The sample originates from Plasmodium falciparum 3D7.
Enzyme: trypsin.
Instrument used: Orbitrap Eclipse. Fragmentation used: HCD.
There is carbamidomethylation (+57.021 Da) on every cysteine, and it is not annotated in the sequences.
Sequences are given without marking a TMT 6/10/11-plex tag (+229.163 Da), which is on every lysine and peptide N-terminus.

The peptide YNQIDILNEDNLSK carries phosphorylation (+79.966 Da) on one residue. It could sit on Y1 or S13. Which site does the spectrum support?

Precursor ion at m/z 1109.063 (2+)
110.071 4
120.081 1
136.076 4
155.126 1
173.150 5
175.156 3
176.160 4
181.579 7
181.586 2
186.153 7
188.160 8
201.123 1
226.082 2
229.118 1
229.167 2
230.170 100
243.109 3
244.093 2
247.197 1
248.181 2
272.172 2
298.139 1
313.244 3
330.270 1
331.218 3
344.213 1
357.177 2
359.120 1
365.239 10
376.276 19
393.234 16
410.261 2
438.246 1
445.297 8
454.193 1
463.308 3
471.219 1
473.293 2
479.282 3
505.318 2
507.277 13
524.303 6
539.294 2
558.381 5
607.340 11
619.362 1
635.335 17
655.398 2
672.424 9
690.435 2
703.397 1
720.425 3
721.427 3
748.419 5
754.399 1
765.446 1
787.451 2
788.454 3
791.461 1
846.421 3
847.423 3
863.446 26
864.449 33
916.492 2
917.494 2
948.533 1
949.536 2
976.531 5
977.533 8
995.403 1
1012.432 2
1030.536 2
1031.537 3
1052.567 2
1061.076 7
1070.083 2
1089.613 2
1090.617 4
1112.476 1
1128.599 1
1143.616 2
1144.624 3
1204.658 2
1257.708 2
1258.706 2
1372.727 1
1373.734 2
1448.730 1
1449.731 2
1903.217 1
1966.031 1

Agreement with b1 at 393.234, b3 at 635.335 and b5 at 863.446 is found for S13 but not for Y1. site: S13 | peptide: YNQIDILNEDNLS(+79.97)K.

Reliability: 0.99
Marked peaks:
- 376.276: y1
- 393.234: b1
- 507.277: b2
- 635.335: b3
- 748.419: b4
- 863.446: b5
- 976.531: b6
- 1089.613: b7
- 445.297: y2-H3PO4
- 558.381: y3-H3PO4
- 672.424: y4-H3PO4
- 787.451: y5-H3PO4
- 916.492: y6-H3PO4
- 1030.536: y7-H3PO4
- 1143.616: y8-H3PO4
- 847.423: y12-NH3^2+
- 846.421: b5-NH3
- 365.239: a1
- 479.282: a2
- 607.340: a3
- 720.425: a4
- 948.533: a6
- 357.177: int. QID
- 359.120: int. NED
- 471.219: int. NQID
- 136.076: Y immonium
- 230.170: cleaved tag
- 917.494: y6-H3PO4 M+1